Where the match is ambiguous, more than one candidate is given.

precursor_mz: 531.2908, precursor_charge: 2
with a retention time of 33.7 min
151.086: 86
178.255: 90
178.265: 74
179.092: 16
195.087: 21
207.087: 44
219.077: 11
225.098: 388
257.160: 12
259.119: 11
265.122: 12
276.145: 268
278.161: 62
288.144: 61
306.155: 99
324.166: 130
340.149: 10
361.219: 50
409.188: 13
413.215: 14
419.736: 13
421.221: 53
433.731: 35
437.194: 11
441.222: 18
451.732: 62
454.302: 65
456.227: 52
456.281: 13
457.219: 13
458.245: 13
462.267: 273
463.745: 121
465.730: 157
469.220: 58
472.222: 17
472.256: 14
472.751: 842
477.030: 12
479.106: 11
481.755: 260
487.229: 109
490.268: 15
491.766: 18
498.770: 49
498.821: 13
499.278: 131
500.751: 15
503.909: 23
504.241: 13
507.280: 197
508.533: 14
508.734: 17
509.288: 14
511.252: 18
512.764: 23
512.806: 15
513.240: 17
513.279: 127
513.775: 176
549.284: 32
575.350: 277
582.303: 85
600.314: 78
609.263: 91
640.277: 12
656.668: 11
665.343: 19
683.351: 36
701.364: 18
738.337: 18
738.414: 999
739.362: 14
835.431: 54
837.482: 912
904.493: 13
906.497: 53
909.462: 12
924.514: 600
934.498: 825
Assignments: y3 361.219, y4 462.267, y5 575.350, y6 738.414, y7 837.482, y8 924.514, b2 225.098, b3 324.166, b4 487.229, b5 600.314, b6 701.364, b8++ 472.751, y2-NH3 257.160, y8-H2O 906.497, b2-H2O 207.087, b3-H2O 306.155, b4-H2O 469.220, b5-H2O 582.303, b6-H2O 683.351, b8-H2O++ 463.745
Best hit: HSVYITSRV
Match probability: 0.99
PTMs: none | Chemical formula: C47H76N14O14 | Monoisotopic mass: 1060.5665 Da | Error: +0.5 ppm | Bond coverage: 7 of 8 | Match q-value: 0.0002 | From protein: Ankyrin repeat and BTB/POZ domain-containing protein 2 (ABTB2, Q8N961) | Position in protein: 1017-1025 | Observed mass: 1060.567 Da | Order taken from the database: S7-R8

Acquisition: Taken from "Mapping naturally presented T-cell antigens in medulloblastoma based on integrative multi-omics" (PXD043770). Organism: Homo sapiens. The peptides were analyzed without enzymatic digestion. The fragmentation method was CID, and the measurements were made on Orbitrap Fusion Lumos.